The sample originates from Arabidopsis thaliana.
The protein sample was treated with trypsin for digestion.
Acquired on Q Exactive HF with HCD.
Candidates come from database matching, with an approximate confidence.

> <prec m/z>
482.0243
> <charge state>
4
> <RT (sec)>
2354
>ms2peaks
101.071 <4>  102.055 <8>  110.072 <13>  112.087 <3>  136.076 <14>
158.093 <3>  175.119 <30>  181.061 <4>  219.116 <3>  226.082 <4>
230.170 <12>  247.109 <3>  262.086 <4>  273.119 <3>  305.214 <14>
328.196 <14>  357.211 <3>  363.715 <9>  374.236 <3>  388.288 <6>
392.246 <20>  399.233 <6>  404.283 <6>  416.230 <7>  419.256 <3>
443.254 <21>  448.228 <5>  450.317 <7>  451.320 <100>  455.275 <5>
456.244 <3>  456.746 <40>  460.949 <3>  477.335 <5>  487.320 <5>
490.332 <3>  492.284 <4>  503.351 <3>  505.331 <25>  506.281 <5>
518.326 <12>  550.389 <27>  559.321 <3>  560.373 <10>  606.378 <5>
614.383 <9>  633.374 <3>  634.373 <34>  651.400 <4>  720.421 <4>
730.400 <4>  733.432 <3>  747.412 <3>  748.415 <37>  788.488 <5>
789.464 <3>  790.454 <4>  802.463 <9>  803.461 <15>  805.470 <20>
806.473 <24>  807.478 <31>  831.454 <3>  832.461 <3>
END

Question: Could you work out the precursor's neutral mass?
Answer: The m/z less the proton mass (1.00728), all multiplied by 4, is 1924.068 Da.

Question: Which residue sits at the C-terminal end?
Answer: Lysine, written K.

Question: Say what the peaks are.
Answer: 101.071 imm Q | 110.072 imm H | 136.076 imm Y | 305.214 whole tag | 328.196 b4++ | 363.715 b5++ | 399.233 b6++ | 419.256 b2 | 451.320 y1 | 456.746 b7++ | 490.332 a3 | 506.281 b8++ | 518.326 b3 | 614.383 y2

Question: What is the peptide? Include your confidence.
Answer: [TMTpro]-GGVHAADVATQYK[TMTpro] - 99%

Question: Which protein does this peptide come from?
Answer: Mitochondrial outer membrane protein porin 2 (VDAC2, Q9FJX3), residues 49 to 61; it is shared, with other genes numbering 2.

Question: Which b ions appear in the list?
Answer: b2, b3, b4, b5, b6, b7 and b8.

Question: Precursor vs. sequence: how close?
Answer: theoretical_mz=482.0239; error=+0.9 ppm.